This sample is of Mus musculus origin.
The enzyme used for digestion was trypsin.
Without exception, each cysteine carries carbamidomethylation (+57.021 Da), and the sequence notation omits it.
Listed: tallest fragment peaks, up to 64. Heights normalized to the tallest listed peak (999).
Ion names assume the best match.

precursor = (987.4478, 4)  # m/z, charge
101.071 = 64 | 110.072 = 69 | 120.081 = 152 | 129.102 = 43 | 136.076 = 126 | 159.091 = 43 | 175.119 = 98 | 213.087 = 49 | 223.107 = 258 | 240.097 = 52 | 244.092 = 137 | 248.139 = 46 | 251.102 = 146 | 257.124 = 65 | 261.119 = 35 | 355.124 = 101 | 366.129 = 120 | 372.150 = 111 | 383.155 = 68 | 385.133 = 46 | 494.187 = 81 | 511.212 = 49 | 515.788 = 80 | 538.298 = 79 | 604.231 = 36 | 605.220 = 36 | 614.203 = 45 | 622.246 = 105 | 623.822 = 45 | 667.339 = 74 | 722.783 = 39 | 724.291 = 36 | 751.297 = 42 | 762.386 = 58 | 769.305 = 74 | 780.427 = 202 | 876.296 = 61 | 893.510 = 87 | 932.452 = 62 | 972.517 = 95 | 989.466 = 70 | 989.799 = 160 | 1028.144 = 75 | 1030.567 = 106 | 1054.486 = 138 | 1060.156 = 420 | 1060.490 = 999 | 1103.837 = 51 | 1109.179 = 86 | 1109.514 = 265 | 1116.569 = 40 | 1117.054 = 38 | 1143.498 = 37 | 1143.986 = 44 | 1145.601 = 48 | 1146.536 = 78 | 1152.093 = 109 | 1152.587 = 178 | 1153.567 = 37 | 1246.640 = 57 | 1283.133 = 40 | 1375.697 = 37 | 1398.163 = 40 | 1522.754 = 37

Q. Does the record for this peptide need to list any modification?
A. Negative.

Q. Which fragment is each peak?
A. {"y1": 175.119, "y4": 538.298, "y5": 667.339, "y6": 780.427, "y7": 893.510, "y8": 1030.567, "y8(2+)": 515.788, "y9": 1145.601, "y10": 1246.640, "y10(2+)": 623.822, "y12": 1522.754, "y18(2+)": 1116.569, "y19(2+)": 1152.093, "y21(2+)": 1283.133, "y25(3+)": 989.466, "y27(3+)": 1060.156, "y28(3+)": 1109.179, "b2": 251.102, "b3": 366.129, "b4": 494.187, "b5": 622.246, "b5-H2O": 604.231, "b5-NH3": 605.220, "b6-H2O": 751.297, "a2": 223.107, "PD internal": 213.087, "DQ internal": 244.092, "QQ internal": 257.124, "DQQ internal": 372.150, "PDGD internal": 385.133, "PDGDND internal": 614.203, "immonium Q": 101.071, "immonium H": 110.072, "immonium F": 120.081, "immonium Y": 136.076, "y25(3+) isotope": 989.799, "y27(3+) isotope": 1060.490, "y28(3+) isotope": 1109.514, "y19(2+) isotope": 1152.587}

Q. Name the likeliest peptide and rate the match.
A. SYDQQFPDGDNDFDAPREDIVFETDHILESLYR 99%

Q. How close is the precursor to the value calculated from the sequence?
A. By calculation the m/z is 987.4474, which means an error of +0.4 ppm.